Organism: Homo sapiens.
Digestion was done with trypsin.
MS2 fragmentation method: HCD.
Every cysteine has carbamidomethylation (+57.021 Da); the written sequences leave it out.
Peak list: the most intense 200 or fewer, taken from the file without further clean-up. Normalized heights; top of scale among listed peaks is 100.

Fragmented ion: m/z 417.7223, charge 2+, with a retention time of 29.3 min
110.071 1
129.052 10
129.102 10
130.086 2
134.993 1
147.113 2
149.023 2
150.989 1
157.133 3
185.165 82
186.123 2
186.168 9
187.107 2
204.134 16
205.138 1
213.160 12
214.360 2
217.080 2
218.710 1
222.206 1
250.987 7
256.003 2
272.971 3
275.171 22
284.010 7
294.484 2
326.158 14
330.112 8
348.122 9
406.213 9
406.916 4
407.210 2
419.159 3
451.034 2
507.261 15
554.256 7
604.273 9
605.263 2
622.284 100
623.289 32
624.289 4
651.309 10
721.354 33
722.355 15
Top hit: LVDTMAGK
Match confidence: 99%
Monoisotopic mass: 833.4317 Da | Mass error: -2.0 ppm | Backbone bonds with an ion: 7 of 7 | Order taken from the database: none
Matched peaks:
y1-H2O 129.10
y1-NH3 130.09
y1 147.11
a2 185.17
y2-H2O 186.12
a2 M+1 186.17
y2-NH3 187.11
y2 204.13
y2 M+1 205.14
b2 213.16
internal-DT 217.08
y3 275.17
internal-DTM-H2O 330.11
internal-DTM 348.12
y4 406.21
internal-DTMA 419.16
y5 507.26
y6-H2O 604.27
y6-NH3 605.26
y6 622.28
y6 M+1 623.29
y6 M+2 624.29
y7 721.35
y7 M+1 722.36